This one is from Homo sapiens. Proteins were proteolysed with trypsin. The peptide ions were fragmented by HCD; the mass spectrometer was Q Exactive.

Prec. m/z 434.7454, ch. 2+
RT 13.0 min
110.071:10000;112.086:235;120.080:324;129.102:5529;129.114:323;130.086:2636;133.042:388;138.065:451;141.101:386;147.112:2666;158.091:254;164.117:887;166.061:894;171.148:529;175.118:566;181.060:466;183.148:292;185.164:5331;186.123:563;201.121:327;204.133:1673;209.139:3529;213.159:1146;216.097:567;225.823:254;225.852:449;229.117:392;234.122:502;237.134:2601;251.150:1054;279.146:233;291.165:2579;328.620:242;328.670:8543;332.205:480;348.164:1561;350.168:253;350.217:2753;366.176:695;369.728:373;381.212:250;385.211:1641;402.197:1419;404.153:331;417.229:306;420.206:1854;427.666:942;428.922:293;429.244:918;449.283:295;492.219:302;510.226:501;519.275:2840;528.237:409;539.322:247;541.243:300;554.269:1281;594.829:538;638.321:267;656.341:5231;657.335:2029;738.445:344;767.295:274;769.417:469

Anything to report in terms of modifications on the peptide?
Negative.

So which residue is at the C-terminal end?
That is lysine (K).

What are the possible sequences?
VIHVESGK (0.99)

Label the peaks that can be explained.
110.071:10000 [immonium H];112.086:235 [unassigned];120.080:324 [unassigned];129.102:5529 [y1-H2O];129.114:323 [unassigned];130.086:2636 [y1-NH3];133.042:388 [unassigned];138.065:451 [unassigned];141.101:386 [unassigned];147.112:2666 [y1];158.091:254 [unassigned];164.117:887 [unassigned];166.061:894 [unassigned];171.148:529 [unassigned];175.118:566 [unassigned];181.060:466 [unassigned];183.148:292 [unassigned];185.164:5331 [a2];186.123:563 [y2-H2O];201.121:327 [int(VE-CO)];204.133:1673 [y2];209.139:3529 [int(HV-CO)];213.159:1146 [b2];216.097:567 [unassigned];225.823:254 [unassigned];225.852:449 [unassigned];229.117:392 [int(VE)];234.122:502 [unassigned];237.134:2601 [int(HV)];251.150:1054 [int(IH)];279.146:233 [unassigned];291.165:2579 [y3];328.620:242 [unassigned];328.670:8543 [y6++];332.205:480 [b3-H2O];348.164:1561 [int(HVE-H2O)];350.168:253 [unassigned];350.217:2753 [b3];366.176:695 [int(HVE)];369.728:373 [unassigned];381.212:250 [unassigned];385.211:1641 [y7++];402.197:1419 [y4-H2O];404.153:331 [unassigned];417.229:306 [unassigned];420.206:1854 [y4];427.666:942 [unassigned];428.922:293 [unassigned];429.244:918 [unassigned];449.283:295 [b4];492.219:302 [unassigned];510.226:501 [unassigned];519.275:2840 [y5];528.237:409 [unassigned];539.322:247 [unassigned];541.243:300 [unassigned];554.269:1281 [unassigned];594.829:538 [unassigned];638.321:267 [y6-H2O];656.341:5231 [unassigned];657.335:2029 [unassigned];738.445:344 [unassigned];767.295:274 [unassigned];769.417:469 [y7]

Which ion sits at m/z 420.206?
m/z 420.206 = y4; the last 4 residues (ESGK), charge 1+.

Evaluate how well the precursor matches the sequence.
Taking 434.7480 as the calculated m/z, the error equals -5.9 ppm.